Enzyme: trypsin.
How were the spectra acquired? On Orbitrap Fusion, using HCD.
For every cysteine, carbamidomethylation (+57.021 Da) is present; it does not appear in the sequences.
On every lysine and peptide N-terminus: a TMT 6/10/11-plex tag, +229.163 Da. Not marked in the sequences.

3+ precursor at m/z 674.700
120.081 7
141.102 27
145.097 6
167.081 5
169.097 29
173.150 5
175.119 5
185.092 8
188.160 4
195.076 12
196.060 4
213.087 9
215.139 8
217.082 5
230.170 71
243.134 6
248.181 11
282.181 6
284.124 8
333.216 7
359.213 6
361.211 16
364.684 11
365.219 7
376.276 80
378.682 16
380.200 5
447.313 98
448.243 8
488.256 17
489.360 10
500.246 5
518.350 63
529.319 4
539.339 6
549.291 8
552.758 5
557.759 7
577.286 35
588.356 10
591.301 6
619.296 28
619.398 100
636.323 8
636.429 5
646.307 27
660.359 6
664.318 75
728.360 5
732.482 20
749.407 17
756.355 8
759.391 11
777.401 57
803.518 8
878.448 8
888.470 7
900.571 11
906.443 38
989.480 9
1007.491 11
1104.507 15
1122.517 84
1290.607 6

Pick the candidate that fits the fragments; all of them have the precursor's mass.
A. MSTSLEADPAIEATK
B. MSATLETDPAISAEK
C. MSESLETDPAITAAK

Final answer: C, MSESLETDPAITAAK. For the b and y ions, the match counts are 7 for A, 3 for B and 16 for C.

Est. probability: 99%
Annotated peaks: 141.10 = internal-PA-CO | 169.10 = internal-PA | 185.09 = internal-DP-CO | 213.09 = internal-DP | 215.14 = internal-IT | 217.08 = internal-SE | 230.17 = intact tag | 243.13 = internal-LE | 282.18 = internal-PAI | 284.12 = internal-DPA | 333.22 = a1 | 361.21 = b1 | 376.28 = y1 | 447.31 = y2 | 448.24 = b2 | 518.35 = y3 | 549.29 = a3 | 577.29 = b3 | 619.40 = y4 | 636.32 = a4 | 646.31 = b4-H2O | 664.32 = b4 | 732.48 = y5 | 749.41 = a5 | 759.39 = b5-H2O | 777.40 = b5 | 803.52 = y6 | 878.45 = a6 | 900.57 = y7 | 906.44 = b6 | 989.48 = b7-H2O | 1007.49 = b7 | 1104.51 = b8-H2O | 1122.52 = b8 | 1290.61 = b10